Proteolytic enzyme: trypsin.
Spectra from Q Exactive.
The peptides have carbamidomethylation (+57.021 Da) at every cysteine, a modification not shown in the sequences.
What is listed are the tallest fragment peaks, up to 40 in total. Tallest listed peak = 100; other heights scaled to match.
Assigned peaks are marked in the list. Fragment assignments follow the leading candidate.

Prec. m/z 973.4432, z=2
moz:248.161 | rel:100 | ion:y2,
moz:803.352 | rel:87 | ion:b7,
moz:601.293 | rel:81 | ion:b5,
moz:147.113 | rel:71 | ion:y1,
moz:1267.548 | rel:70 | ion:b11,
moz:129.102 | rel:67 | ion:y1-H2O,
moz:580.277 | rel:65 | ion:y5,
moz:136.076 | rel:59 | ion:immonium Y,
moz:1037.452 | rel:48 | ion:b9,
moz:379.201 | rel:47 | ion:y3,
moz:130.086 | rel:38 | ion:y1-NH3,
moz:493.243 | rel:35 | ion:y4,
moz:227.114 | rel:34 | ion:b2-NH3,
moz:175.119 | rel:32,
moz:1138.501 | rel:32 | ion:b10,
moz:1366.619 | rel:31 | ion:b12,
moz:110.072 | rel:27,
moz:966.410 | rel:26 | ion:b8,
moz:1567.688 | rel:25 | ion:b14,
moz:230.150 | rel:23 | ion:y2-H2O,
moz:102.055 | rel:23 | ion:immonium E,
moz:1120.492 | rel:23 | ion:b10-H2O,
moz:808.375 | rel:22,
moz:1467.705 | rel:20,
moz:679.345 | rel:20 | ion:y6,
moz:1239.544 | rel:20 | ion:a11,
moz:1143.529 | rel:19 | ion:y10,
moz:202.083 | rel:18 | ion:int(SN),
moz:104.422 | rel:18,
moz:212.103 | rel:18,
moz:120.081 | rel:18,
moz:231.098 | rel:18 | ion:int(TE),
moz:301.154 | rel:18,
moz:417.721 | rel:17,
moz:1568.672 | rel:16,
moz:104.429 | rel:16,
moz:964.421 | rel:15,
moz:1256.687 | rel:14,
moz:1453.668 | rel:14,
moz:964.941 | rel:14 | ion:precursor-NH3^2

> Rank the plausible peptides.
SRIEDSDYATEVSNMTK
Posterior probability: 0.99
Other candidates: none in contention